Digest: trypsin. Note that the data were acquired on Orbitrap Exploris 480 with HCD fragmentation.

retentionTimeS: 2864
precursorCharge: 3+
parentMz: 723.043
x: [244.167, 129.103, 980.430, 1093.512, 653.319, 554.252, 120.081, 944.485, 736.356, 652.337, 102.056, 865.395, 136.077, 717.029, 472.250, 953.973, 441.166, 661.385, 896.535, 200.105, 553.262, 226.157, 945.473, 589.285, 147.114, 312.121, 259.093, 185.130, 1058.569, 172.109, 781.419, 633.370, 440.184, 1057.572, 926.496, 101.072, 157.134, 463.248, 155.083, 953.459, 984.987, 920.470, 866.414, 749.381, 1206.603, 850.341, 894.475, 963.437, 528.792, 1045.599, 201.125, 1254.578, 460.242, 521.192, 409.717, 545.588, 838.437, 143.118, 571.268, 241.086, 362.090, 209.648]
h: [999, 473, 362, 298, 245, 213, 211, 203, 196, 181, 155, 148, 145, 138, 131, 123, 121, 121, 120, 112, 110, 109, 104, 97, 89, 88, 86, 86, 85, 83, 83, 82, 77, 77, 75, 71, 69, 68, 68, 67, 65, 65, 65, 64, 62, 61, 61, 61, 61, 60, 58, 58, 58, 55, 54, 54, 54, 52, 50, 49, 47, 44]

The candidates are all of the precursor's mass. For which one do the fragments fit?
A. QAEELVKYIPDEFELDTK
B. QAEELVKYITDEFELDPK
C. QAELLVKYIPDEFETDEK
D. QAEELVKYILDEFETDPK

The answer is D, QAEELVKYILDEFETDPK.

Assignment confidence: 90%
Matched peaks:
| m/z | ion |
|---|---|
| 147.11 | y1 +K |
| 244.17 | y2 +P |
| 460.24 | y4 +TD |
| 589.29 | y5 +E |
| 736.36 | y6 +F |
| 865.40 | y7 +E |
| 980.43 | y8 +D |
| 1093.51 | y9 +L |
| 1206.60 | y10 +I |
| 749.38 | y12++ +KY |
| 200.11 | b2 +QA |
| 571.27 | b5 +EEL |
| 129.10 | y1-H2O |
| 226.16 | y2-H2O |
| 312.12 | b3-NH3 |
| 440.18 | b4-H2O |
| 441.17 | b4-NH3 |
| 553.26 | b5-H2O |
| 554.25 | b5-NH3 |
| 652.34 | b6-H2O |
| 653.32 | b6-NH3 |
| 781.42 | b7-NH3 |
| 944.49 | b8-NH3 |
| 472.25 | b8-H2O++ |
| 1057.57 | b9-NH3 |
| 528.79 | b9-H2O++ |
| 953.46 | b16-H2O++ |
| 101.07 | a1 |
| 172.11 | a2 |
| 717.03 | parent-H2O+++ |
| 241.09 | EE-H2O internal |
| 259.09 | EE internal |
| 521.19 | DEFE internal |
| 102.06 | imm(E) |
| 120.08 | imm(F) |
| 136.08 | imm(Y) |
| 1058.57 | b9-NH3 isotope |